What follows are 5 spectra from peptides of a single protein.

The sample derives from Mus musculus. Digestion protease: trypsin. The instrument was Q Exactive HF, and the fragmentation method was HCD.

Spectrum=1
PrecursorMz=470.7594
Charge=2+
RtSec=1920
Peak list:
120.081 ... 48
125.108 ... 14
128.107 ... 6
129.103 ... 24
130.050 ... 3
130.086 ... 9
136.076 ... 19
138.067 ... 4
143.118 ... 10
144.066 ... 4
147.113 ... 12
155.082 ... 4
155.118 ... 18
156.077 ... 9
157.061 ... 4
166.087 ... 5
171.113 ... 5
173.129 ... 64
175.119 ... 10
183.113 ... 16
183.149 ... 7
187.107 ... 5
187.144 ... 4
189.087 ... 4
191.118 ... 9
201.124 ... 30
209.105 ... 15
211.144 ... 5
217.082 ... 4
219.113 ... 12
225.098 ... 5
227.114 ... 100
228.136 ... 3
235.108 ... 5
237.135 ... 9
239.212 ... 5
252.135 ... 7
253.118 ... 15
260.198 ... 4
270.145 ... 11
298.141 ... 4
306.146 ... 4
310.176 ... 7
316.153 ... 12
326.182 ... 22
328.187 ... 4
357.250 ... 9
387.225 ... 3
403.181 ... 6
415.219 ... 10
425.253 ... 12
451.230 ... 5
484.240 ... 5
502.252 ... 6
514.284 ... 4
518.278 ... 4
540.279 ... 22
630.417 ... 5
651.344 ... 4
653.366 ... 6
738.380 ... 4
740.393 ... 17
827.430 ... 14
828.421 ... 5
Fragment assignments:
- 173.129: a2
- 183.113: b2-H2O
- 201.124: b2
- 209.105: y2-H2O
- 227.114: y2
- 237.135: int(VH)
- 270.145: b3-H2O
- 298.141: int(SLD-H2O)
- 316.153: int(SLD)
- 326.182: y3
- 328.187: int(LDV)
- 403.181: int(SSLD)
- 415.219: int(SLDV)
- 425.253: y4
- 451.230: int(DVVH)
- 540.279: y5
- 653.366: y6
- 740.393: y7
- 827.430: y8
Match: LSSLDVVHA
Match probability: 99%

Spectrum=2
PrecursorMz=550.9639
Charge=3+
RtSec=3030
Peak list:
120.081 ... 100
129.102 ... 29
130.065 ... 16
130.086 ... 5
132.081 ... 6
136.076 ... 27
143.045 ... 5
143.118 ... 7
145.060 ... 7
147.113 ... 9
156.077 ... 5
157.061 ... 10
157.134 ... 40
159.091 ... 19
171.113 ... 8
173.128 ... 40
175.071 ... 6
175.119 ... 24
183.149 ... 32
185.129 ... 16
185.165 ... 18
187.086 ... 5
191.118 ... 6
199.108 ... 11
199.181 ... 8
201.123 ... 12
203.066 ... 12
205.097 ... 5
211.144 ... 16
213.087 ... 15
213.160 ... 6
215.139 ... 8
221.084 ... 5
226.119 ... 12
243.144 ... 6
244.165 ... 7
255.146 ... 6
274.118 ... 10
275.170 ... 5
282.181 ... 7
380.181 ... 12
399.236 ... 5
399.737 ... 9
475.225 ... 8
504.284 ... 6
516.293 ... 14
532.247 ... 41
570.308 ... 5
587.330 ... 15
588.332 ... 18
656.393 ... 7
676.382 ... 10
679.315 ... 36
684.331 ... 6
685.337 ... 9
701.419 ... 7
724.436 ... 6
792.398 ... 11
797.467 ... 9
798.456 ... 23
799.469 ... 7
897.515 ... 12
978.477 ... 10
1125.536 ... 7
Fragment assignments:
- 120.081: imm F
- 157.134: a2
- 159.091: imm W
- 175.119: y1
- 185.129: b2
- 475.225: y4
- 532.247: y5
- 679.315: y6
- 792.398: y7
- 978.477: y8
- 1125.536: y9
Match: ALVNKFWLFGGNER
Match probability: 99%

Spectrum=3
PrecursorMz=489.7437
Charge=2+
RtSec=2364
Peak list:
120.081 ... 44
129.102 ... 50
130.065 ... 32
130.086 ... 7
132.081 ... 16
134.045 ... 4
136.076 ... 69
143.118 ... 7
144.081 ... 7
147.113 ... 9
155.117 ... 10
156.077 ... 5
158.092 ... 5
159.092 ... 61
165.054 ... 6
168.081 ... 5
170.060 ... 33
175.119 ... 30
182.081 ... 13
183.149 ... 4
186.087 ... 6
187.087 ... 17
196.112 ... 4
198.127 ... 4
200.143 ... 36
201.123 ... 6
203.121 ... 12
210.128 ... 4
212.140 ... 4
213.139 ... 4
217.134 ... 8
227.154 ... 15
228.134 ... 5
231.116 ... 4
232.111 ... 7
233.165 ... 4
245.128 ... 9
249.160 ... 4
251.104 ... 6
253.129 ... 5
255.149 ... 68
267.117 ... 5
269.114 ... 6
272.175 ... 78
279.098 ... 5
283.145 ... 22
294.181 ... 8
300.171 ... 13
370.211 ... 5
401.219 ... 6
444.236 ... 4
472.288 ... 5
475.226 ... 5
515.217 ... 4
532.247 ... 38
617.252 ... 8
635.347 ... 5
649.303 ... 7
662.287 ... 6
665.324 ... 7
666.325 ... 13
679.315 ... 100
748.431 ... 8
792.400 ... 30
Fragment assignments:
- 120.081: imm F
- 158.092: y1-NH3
- 159.092: imm W
- 175.119: y1
- 272.175: a2
- 300.171: b2
- 475.226: y4
- 515.217: y5-NH3
- 532.247: y5
- 662.287: y6-NH3
- 679.315: y6
- 792.400: y7
Match: WLFGGNER
Match probability: 99%

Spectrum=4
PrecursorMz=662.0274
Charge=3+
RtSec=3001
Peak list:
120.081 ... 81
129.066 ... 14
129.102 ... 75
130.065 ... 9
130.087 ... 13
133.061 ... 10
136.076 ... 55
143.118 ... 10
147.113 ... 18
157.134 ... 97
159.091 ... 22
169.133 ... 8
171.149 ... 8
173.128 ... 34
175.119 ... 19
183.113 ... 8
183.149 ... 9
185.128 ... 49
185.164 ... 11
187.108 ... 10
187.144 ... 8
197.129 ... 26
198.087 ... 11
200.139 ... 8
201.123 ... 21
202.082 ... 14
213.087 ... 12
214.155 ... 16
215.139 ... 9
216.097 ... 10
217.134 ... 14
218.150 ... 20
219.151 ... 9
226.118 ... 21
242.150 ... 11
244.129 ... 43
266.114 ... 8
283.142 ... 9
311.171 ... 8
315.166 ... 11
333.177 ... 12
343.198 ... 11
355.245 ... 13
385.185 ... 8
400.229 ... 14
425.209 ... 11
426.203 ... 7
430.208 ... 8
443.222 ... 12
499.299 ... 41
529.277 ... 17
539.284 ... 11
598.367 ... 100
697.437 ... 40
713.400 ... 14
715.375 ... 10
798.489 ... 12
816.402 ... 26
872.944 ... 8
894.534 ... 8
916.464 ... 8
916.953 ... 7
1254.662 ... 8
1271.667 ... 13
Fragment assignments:
- 120.081: imm F
- 129.066: y1-H2O
- 157.134: a2
- 159.091: imm W
- 173.128: int(TV-CO)
- 183.113: int(TV-H2O)
- 185.128: b2
- 198.087: int(NT-H2O)
- 201.123: int(TV)
- 213.087: int(PD)
- 216.097: int(NT)
- 226.118: y2-H2O
- 244.129: y2
- 315.166: int(NTV)
- 343.198: int(VDK)
- 355.245: int(VVR)
- 400.229: y3
- 430.208: int(DKW)
- 499.299: y4
- 529.277: int(VDKW)
- 598.367: y5
- 697.437: y6
- 713.400: b6
- 798.489: y7
- 1271.667: y11
Match: ALVDKWPDFNTVVVRPQ
Match probability: 99%

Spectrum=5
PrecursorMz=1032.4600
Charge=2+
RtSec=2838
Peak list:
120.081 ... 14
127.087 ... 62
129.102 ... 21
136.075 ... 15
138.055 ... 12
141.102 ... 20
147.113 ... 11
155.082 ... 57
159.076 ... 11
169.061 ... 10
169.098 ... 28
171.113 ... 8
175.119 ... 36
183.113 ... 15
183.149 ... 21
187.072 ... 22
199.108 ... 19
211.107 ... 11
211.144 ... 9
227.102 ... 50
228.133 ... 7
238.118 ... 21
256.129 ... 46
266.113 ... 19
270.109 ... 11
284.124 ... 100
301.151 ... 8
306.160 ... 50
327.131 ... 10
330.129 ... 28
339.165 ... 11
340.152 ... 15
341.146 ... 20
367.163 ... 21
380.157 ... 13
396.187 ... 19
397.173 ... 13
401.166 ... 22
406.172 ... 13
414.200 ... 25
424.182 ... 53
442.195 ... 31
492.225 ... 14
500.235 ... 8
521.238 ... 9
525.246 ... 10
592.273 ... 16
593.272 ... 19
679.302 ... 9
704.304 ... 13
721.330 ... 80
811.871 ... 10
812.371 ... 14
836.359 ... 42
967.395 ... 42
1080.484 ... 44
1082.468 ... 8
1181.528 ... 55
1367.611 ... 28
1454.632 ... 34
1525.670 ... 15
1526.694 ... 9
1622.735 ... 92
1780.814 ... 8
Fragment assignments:
- 127.087: a2
- 141.102: int(PA-CO)
- 155.082: b2
- 159.076: int(GT)
- 169.061: int(EG-H2O)
- 169.098: int(PA)
- 171.113: int(TP-CO)
- 175.119: y1
- 187.072: int(EG)
- 199.108: int(TP)
- 227.102: int(PE)
- 256.129: a3
- 266.113: b3-H2O
- 284.124: b3
- 306.160: y2
- 341.146: b4
- 414.200: a5
- 424.182: b5-H2O
- 442.195: b5
- 492.225: y4
- 521.238: b6-H2O
- 592.273: b7-H2O
- 593.272: y5
- 679.302: b8-H2O
- 704.304: y6-NH3
- 721.330: y6
- 811.871: y14 2+
- 812.371: y14 2+ 13C
- 836.359: y7
- 967.395: y8
- 1080.484: y9
- 1181.528: y10
- 1367.611: y11
- 1454.632: y12
- 1525.670: y13
- 1622.735: y14
- 1780.814: y16
Match: GPEGTPASWTLMDQTGEMR
Match probability: 99%

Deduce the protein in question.
Glycine N-acyltransferase (Glyat, Q91XE0).

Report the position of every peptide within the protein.
ALVDKWPDFNTVVVRPQ (45-61), LSSLDVVHA (170-178), ALVNKFWLFGGNER (179-192), WLFGGNER (185-192), GPEGTPASWTLMDQTGEMR (211-229).

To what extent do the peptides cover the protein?
Sequence coverage: 59/296 residues, 20%.